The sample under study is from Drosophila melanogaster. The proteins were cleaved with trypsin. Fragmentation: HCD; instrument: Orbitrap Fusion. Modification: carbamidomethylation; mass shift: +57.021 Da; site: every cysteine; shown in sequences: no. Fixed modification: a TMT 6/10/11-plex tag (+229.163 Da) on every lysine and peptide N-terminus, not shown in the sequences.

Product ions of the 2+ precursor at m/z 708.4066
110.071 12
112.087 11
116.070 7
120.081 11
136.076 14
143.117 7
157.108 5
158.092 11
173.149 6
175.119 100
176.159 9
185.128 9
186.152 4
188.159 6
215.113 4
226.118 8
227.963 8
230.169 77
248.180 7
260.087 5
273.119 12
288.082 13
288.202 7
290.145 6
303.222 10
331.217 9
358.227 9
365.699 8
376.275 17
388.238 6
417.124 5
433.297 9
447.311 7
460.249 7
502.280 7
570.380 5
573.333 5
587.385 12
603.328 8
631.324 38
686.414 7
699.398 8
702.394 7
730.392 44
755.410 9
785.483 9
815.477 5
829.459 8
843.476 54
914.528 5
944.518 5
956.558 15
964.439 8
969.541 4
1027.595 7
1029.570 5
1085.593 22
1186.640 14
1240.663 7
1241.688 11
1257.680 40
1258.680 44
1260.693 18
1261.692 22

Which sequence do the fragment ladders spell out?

The 2+ precursor ion, m/z 708.4066, has neutral mass 1414.799 Da.

y series, reading in from the C-terminus, initial value water plus a proton (19.018):
y1 175.119: +156.101 = R
y2 290.145: +115.026 = D
y4 460.249: +170.104 = a gap that could be A + V, or G + L/I
y5 573.333: +113.084 = L/I
y6 686.414: +113.081 = L/I
y7 785.483: +99.069 = V
y8 914.528: +129.045 = E
y10 1085.593: +171.065 = a gap that could be G + N
The gap from the last y ion to the whole peptide (MH+) is 330.21, which corresponds to T with the terminal +229.16

b-ion ladder, read starting at the N-terminus, from a single proton (1.007):
b1 331.217: +330.210 = T with the terminal +229.16
b2 388.238: +57.021 = G
b3 502.280: +114.042 = N
b4 631.324: +129.044 = E
b5 730.392: +99.068 = V
b6 843.476: +113.084 = L/I
b7 956.558: +113.082 = L/I
b8 1027.595: +71.037 = A
b10 1241.688: +214.093 = a gap that could be D + V
Subtracting water and the last b ion from MH+: 156.11 = R

Given the precursor mass, the b ion at 1027.595 and the y ion at 290.145 break bonds that are 99.07 apart: V

The peptide TGNEVLIAVDR is the match, with a theoretical mass of 1414.798 Da. Note that the steps do not separate L from I.

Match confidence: 0.99
Explained peaks: [(112.09, "immonium R-NH3"), (157.11, "y1-H2O"), (158.09, "y1-NH3"), (175.12, "y1"), (185.13, "internal-IA"), (230.17, "cleaved tag"), (273.12, "y2-NH3"), (290.15, "y2"), (303.22, "a1"), (331.22, "b1"), (388.24, "b2"), (460.25, "y4"), (502.28, "b3"), (573.33, "y5"), (603.33, "a4"), (631.32, "b4"), (686.41, "y6"), (699.40, "parent-H2O++"), (702.39, "a5"), (730.39, "b5"), (785.48, "y7"), (815.48, "a6"), (843.48, "b6"), (914.53, "y8"), (956.56, "b7"), (1027.60, "b8"), (1085.59, "y10"), (1241.69, "b10")]